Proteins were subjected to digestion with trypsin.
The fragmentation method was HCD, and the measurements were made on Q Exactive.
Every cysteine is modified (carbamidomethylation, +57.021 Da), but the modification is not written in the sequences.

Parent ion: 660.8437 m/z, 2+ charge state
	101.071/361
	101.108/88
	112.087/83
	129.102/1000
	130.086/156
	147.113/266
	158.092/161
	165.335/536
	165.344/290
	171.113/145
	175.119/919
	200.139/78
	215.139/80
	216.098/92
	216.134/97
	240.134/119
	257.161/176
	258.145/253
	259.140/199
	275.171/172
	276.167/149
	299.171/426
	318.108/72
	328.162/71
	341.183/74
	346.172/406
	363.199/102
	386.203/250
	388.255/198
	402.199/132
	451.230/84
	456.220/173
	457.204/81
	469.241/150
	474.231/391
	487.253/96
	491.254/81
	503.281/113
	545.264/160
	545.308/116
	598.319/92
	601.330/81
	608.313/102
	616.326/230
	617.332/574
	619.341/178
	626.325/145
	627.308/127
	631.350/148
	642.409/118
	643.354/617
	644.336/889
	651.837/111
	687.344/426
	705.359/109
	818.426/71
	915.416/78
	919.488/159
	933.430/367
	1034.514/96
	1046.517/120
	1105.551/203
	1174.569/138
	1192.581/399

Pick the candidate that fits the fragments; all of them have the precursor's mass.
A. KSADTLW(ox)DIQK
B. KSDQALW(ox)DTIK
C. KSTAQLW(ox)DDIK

A fits best.

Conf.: 90%
Interpreted peaks:
147.11	y1
275.17	y2
388.26	y3
503.28	y4
705.36	y5
919.49	y7
1034.51	y8
1105.55	y9
1192.58	y10
216.13	b2
402.20	b4
616.33	b6
933.43	b8
1046.52	b9
1174.57	b10
129.10	y1-H2O
130.09	y1-NH3
257.16	y2-H2O
258.15	y2-NH3
687.34	y5-H2O
598.32	b6-H2O
915.42	b8-H2O
101.11	a1
651.84	p-H2O^2
101.07	imm. Q